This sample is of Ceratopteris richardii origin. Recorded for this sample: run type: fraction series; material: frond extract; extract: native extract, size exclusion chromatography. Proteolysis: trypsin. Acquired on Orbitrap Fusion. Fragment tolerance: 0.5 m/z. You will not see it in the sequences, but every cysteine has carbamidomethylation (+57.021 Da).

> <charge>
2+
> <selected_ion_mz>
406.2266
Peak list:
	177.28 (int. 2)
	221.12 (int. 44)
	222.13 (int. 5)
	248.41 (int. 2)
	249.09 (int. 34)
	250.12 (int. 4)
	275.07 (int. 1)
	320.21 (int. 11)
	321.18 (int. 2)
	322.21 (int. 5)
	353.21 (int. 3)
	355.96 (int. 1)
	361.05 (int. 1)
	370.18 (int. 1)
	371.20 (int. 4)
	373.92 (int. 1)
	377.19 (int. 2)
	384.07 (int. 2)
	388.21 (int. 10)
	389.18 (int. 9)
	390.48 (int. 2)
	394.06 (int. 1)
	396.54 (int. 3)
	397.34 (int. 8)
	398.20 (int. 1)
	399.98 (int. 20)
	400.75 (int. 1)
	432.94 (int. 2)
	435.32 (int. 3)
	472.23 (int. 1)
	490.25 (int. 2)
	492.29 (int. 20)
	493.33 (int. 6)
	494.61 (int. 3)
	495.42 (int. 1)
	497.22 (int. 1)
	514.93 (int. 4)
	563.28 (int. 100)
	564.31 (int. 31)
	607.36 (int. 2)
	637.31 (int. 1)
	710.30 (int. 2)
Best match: TFAGLFR
Est. probability: 99%
Also possible: nothing close
PTMs: none | Monoisotopic mass: 810.4388 Da | Explained intensity: 75% | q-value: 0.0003 | Protein match: Malate dehydrogenase (KP509_16G039200, A0A8T2SYX5) | Position in protein: 2-8 | Measured neutral mass: 810.439 Da | Order not fixed by the main ion series: F6-R7
Matched peaks: 322.21 = y_2, 435.32 = y_3, 492.29 = y_4, 563.28 = y_5, 710.30 = y_6, 249.09 = b_2, 320.21 = b_3, 377.19 = b_4, 490.25 = b_5, 221.12 = a_2, 397.34 = p-H2O 2+, 493.33 = y_4 13C, 564.31 = y_5 13C